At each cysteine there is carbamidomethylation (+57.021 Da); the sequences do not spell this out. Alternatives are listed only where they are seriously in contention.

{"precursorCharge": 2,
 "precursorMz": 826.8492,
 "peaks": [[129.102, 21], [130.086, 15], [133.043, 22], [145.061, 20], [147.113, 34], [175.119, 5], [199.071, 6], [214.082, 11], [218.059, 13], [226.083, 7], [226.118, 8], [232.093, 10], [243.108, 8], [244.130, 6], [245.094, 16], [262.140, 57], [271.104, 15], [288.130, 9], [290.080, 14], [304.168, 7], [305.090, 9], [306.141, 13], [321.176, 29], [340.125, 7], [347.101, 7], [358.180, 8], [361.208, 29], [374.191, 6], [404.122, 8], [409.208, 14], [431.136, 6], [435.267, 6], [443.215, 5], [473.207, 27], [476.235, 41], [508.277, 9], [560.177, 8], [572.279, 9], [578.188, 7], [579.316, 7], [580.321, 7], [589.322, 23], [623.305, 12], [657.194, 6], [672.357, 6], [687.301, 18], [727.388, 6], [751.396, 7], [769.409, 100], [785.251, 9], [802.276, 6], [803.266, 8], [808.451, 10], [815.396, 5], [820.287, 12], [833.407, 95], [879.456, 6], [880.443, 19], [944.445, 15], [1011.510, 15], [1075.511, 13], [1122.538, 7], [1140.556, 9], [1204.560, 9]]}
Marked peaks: 769.41 -> y7-CH4SO | 833.41 -> y7 | 262.14 -> y2 | 476.24 -> y4 | 147.11 -> y1 | 361.21 -> y3 | 473.21 -> internal-PM(ox)LD | 589.32 -> y5 | 133.04 -> Imm-C(cam) | 129.10 -> y1-H2O | 145.06 -> b2 | 687.30 -> internal-PM(ox)LDVD | 245.09 -> internal-PM(ox) | 271.10 -> b4-H2O | 130.09 -> y1-NH3 | 1011.51 -> y9-CH4SO | 944.45 -> y8-NH3 | 290.08 -> internal-CE | 218.06 -> internal-GC | 1075.51 -> y9 | 820.29 -> b8 | 214.08 -> b3-H2O | 232.09 -> b3 | 305.09 -> internal-SGC | 1140.56 -> y10-CH4SO | 572.28 -> internal-PM(ox)LDV | 1204.56 -> y10 | 803.27 -> b8-NH3 | 560.18 -> b6-H2O | 226.12 -> internal-QP | 358.18 -> internal-PM(ox)L | 404.12 -> internal-CEN | 243.11 -> internal-NQ | 578.19 -> b6 | 347.10 -> internal-GCE | 802.28 -> b8-H2O | 244.13 -> y2-H2O | 431.14 -> b5-H2O | 672.36 -> y6-CH4SO | 815.40 -> y7-H2O | 443.22 -> internal-LDVD
Candidate: SGSGCENQPM(ox)LDVDK
Assignment confidence: confident, 99%
Theoretical neutral mass: 1651.6818 Da; Precursor mass error: +1.2 ppm

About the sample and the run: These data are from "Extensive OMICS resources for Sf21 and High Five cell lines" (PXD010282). Species in the dataset: Spodoptera frugiperda and Trichoplusia ni. Digest: trypsin. Peaks come from MaxQuant's processed lists, in which most multiply charged fragments are given as 1+.